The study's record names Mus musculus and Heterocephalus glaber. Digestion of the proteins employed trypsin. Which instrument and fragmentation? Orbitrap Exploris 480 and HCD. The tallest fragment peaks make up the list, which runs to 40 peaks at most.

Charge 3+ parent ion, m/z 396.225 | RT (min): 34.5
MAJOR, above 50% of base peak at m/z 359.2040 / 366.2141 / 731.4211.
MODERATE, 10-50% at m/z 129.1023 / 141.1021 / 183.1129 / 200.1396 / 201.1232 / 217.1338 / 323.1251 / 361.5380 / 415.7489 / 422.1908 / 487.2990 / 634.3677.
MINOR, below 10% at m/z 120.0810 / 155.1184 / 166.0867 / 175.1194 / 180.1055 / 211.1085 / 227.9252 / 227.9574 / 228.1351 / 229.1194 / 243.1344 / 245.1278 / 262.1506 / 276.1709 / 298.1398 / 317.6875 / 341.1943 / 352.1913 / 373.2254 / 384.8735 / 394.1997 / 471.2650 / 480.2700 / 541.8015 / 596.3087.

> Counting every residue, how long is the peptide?
Length: 10 residues.

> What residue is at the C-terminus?
Arginine (R).

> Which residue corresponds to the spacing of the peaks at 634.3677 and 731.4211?
The residue matching the gap of 97.0534 is proline (P), residue mass 97.0528.

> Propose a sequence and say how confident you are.
NIEVPFKPSR - 0.99

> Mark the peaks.
366.2141 (y6++); 359.2040 (y3); 731.4211 (y6); 200.1396 (a2); 487.2990 (y4); 634.3677 (y5); 201.1232 (internal-EV-CO); 415.7489 (y7++); 245.1278 (y2-NH3); 471.2650 (y8-H2O++); 180.1055 (y3++); 480.2700 (y8++); 243.1344 (internal-IE); 373.2254 (internal-PFK); 175.1194 (y1); 211.1085 (b2-NH3); 120.0810 (imm. F); 228.1351 (b2); 276.1709 (internal-FK); 262.1506 (y2); 229.1194 (internal-EV); 341.1943 (y3-H2O); 317.6875 (y5++)

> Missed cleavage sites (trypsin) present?
Zero.

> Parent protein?
Cytoplasmic aconitate hydratase (Aco1, G5C354, Heterocephalus glaber), residues 73 to 82.